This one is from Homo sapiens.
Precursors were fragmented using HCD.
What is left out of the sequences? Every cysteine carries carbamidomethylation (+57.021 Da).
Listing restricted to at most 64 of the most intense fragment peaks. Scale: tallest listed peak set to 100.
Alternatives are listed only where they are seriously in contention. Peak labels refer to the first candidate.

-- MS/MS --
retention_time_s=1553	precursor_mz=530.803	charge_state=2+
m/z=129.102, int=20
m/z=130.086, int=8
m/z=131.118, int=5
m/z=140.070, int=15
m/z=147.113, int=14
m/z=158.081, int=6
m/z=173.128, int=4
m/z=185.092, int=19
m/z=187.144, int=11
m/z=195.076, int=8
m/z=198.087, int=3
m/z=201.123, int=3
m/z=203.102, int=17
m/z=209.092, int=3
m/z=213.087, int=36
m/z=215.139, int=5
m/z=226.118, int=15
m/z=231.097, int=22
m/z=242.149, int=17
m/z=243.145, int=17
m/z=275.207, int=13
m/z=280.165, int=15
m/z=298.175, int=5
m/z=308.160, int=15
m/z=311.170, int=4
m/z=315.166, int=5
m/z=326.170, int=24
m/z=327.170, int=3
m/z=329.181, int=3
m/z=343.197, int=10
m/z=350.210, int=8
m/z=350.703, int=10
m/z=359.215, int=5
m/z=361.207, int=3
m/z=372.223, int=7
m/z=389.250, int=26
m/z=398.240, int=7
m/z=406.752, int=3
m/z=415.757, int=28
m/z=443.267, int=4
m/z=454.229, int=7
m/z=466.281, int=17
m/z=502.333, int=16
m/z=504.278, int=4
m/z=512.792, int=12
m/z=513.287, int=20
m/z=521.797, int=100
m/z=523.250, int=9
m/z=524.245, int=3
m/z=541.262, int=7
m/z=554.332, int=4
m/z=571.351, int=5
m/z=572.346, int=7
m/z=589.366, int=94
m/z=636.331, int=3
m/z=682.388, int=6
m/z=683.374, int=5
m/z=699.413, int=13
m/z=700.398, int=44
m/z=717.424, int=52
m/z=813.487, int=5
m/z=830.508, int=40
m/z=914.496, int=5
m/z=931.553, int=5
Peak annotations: 129.102 (y(1)-H2O+) | 130.086 (y(1)-NH3+) | 147.113 (y(1)+) | 173.128 (int(SI-CO)) | 187.144 (int(TL-CO)) | 201.123 (int(SI)) | 203.102 (a(2)+) | 213.087 (b(2)-H2O+) | 215.139 (int(TL)) | 231.097 (b(2)+) | 242.149 (int(LQ)) | 243.145 (int(NK)) | 275.207 (y(2)+) | 311.170 (int(LQS-H2O)) | 315.166 (int(SIN)) | 326.170 (b(3)-H2O+) | 329.181 (int(LQS)) | 343.197 (int(TLQ)) | 350.210 (y(6)-H2O++) | 350.703 (y(6)-NH3++) | 359.215 (y(6)++) | 372.223 (y(3)-NH3+) | 389.250 (y(3)+) | 406.752 (y(7)-H2O++) | 415.757 (y(7)++) | 454.229 (b(4)-H2O+) | 466.281 (y(8)++) | 502.333 (y(4)+) | 521.797 (precursor-H2O++) | 541.262 (b(5)-H2O+) | 571.351 (y(5)-H2O+) | 589.366 (y(5)+) | 699.413 (y(6)-H2O+) | 700.398 (y(6)-NH3+) | 717.424 (y(6)+) | 813.487 (y(7)-NH3+) | 830.508 (y(7)+) | 914.496 (b(8)+) | 931.553 (y(8)+)
Candidate: ETLQSINKK - near certain, 99%
PTMs: none; Chemical formula: C45H81N13O16; Intensity explained: 78%; Source protein: Calcium-binding and coiled-coil domain-containing protein 2 (CALCOCO2, Q13137); Protein positions: 185-193; Residues the ladder does not order: none